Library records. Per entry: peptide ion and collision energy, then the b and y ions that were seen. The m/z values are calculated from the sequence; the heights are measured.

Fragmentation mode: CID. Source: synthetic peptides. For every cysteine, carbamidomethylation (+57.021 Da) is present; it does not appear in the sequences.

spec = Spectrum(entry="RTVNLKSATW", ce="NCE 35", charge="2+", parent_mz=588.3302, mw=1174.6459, peak_mz=np.array([712.446,870.516,486.285,377.182,464.214,799.478,584.352,592.309,971.563,400.243,459.756,705.393,1019.552,819.436,918.504,296.658,356.727,292.679]), height=np.array([100,48,23,23,20,16,12,9,7,5,4,4,2,2,1,1,1,1]), ion=["b6+","b8+","b9++","y3+","y4+","b7+","b5+","y5+","b9+","b7++","y8++","y6+","y9+","y7+","y8+","y5++","b6++","b5++"])

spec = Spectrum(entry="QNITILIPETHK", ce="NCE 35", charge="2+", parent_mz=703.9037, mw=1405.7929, peak_mz=np.array([611.315,837.483,724.399,1051.615,796.493,950.567,683.409,570.325,356.193,1164.699,639.874,526.311,630.851,1260.695,457.241,385.219,243.109,582.853,514.262,1123.636,1022.588,1278.742,284.172,893.545,419.245]), height=np.array([100,53,37,28,14,13,10,7,7,7,5,4,4,4,3,3,3,3,2,1,1,1,1,1,1]), ion=["y5+","y7+","y6+","y9+","b7+","y8+","b6+","b5+","b3+","y10+","y11++","y9++","b11++","b11+","b4+","y3+","b2+","y10++","y4+","b10+","b9+","y11+","y2+","b8+","y7++"])

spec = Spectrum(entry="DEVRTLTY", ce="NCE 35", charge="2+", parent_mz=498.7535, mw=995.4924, peak_mz=np.array([815.426,714.378,283.129,182.081,752.430,245.077,653.362,408.217,344.145,601.294,396.213,357.693,441.240,376.719,327.184,301.151]), height=np.array([100,82,69,43,40,29,27,24,12,4,2,2,1,1,1,1]), ion=["b7+","b6+","y2+","y1+","y6+","b2+","y5+","b7++","b3+","b5+","y3+","b6++","y7++","y6++","y5++","b5++"])

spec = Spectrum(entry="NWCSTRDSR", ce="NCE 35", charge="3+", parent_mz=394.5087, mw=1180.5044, peak_mz=np.array([441.198,534.238,301.130,262.151,361.183,377.178,460.688,461.160,317.667,267.143,504.204,533.279,175.119,403.174,548.192,189.093,649.240,634.327]), height=np.array([100,25,17,17,16,13,9,4,3,2,2,1,1,1,1,1,1,1]), ion=["y7++","y8++","b2+","y2+","y6++","y3+","b7++","b3+","y5++","y4++","b8++","y4+","y1+","b6++","b4+","y3++","b5+","y5+"])

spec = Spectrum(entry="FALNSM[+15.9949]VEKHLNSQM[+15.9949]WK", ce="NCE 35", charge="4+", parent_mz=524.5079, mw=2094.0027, peak_mz=np.array([649.985,650.306,219.113,467.571,708.359,518.760,396.538,461.726,658.824,809.361,695.318,825.392,594.303,587.290,882.414,332.197,608.286,530.256,446.240,480.228,496.582,680.307,429.557,922.445,781.876,333.192,348.163,808.398,405.184,588.280,391.862,881.916,439.552,533.272,908.418,304.647,539.268,779.376,744.369,1059.504,1036.513,974.474,1187.599,167.100]), height=np.array([100,100,27,7,6,6,6,5,5,4,4,4,4,3,3,3,2,2,2,2,2,2,1,1,1,1,1,1,1,1,1,1,1,1,1,1,1,1,1,1,1,1,1,1]), ion=["y16+++","b16+++","b2+","b12+++","y11++","b9++","y9+++","y7++","y10++","y6+","y5+","y13++","y9++","b10++","y14++","b3+","y4+","y8++","b4+","y3+","b13+++","b6+","b11+++","y7+","y12++","y2+","y5++","b14++","y6++","b15+++","b10+++","b15++","y10+++","b5+","b8+","y4++","b14+++","b7+","b13++","y8+","b9+","y16++","y9+","y2++"])

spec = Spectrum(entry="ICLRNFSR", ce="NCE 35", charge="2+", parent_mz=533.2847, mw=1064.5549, peak_mz=np.array([523.262,175.119,891.451,476.743,409.219,679.363,387.206,274.122,804.419,262.135,262.151,446.229,543.307,657.350,792.448,272.157,396.727,340.185,329.179,402.713,952.478]), height=np.array([100,61,53,40,32,28,26,20,17,16,16,16,15,13,10,9,8,8,7,4,3]), ion=["y4+","y1+","b7+","y7++","y3+","y5+","b3+","b2+","b6+","y4++","y2+","b7++","b4+","b5+","y6+","b4++","y6++","y5++","b5++","b6++","y7+"])

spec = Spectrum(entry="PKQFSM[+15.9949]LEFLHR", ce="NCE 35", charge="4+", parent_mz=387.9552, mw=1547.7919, peak_mz=np.array([312.178,368.178,484.587,407.732,481.250,425.262,562.776,489.242,572.330,351.190,286.669,175.119,156.593,272.157,524.766,701.373,350.180,458.901,354.214,213.135,226.155,251.145,441.889,501.282,588.314,321.169,399.202,619.318,814.457,662.329,598.300,735.349,977.476,234.462,687.847,848.433,1124.544,177.610,191.448,961.492,726.377,142.425,113.581,1048.524]), height=np.array([100,87,62,59,54,46,45,38,36,22,22,17,14,14,12,10,9,8,8,8,7,6,5,5,5,5,4,3,3,2,2,2,2,1,1,1,1,1,1,1,1,1,1,1]), ion=["y2+","b6++","y11+++","y6++","y7++","y3+","b9++","b8++","y4+","y5++","y4++","y1+","y2++","y6+++","y8++","y5+","y8+++","b11+++","b3+","y3++","b2+","b4++","y10+++","b4+","b5+","y7+++","y9+++","b10++","y6+","y10++","y9++","b6+","b8+","y5+++","b11++","b7+","b9+","b3++","y4+++","y7+","y11++","y3+++","b2++","y8+"])

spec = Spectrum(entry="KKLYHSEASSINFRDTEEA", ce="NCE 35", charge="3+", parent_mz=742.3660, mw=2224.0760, peak_mz=np.array([1004.000,622.835,720.316,679.857,981.427,670.310,1048.998,939.479,566.293,867.384,634.791,479.261,984.950,1068.521,831.442,888.955,564.215,1094.511,928.408,753.391,1268.575,957.515,1181.543,443.743,591.275,449.188,491.217,757.436,886.478,1044.547,1339.612,778.347,846.877,1244.663,533.345,734.831,379.221,1131.579,370.281,257.197,434.196,335.705,267.176,219.098,1555.687,348.140,1468.655]), height=np.array([100,43,42,35,34,26,19,16,16,13,12,12,11,10,10,9,8,8,8,7,6,5,5,5,5,5,4,4,4,3,3,3,3,3,3,2,2,2,2,2,1,1,1,1,1,1,1]), ion=["b17++","b11++","y6+","b12++","y8+","y12++","y18++","b16++","b10++","y7+","y11++","b8++","y17++","b18++","b14++","b15++","y5+","y9+","y16++","b13++","y11+","b8+","y10+","b7++","y10++","y4+","y8++","b6+","b7+","b9+","y12+","y14++","y15++","b11+","b4+","y13++","b6++","b10+","b3+","b2+","y7++","b5++","b4++","y2+","y14+","y3+","y13+"])

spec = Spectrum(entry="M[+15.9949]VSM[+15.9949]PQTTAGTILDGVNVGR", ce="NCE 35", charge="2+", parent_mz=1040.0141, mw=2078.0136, peak_mz=np.array([1598.850,829.453,1100.606,601.342,799.928,1171.643,716.369,1272.691,445.252,942.537,1373.738,873.446,908.385,1478.687,916.962,979.422,481.179,706.290,1250.576,1634.776,1363.660,807.338,544.320,1847.888,1137.491,1745.885,966.496,1748.819,1043.584,1832.917,331.209,1501.797,334.143,578.231,1535.708,1904.909,751.402,586.325,522.296,687.373]), height=np.array([100,87,87,72,56,54,53,41,40,35,32,28,19,18,17,17,16,14,14,12,10,9,9,8,7,5,5,4,4,4,3,3,2,2,2,2,2,1,1,1]), ion=["y16+","y8+","y11+","y6+","y16++","y12+","y7+","y13+","y4+","y9+","y14+","y17++","b8+","b14+","y18++","b9+","b4+","b6+","b12+","b16+","b13+","b7+","y5+","b18+","b11+","y17+","y19++","b17+","y10+","y18+","y3+","y15+","b3+","b5+","b15+","b19+","y15++","y12++","y10++","y14++"])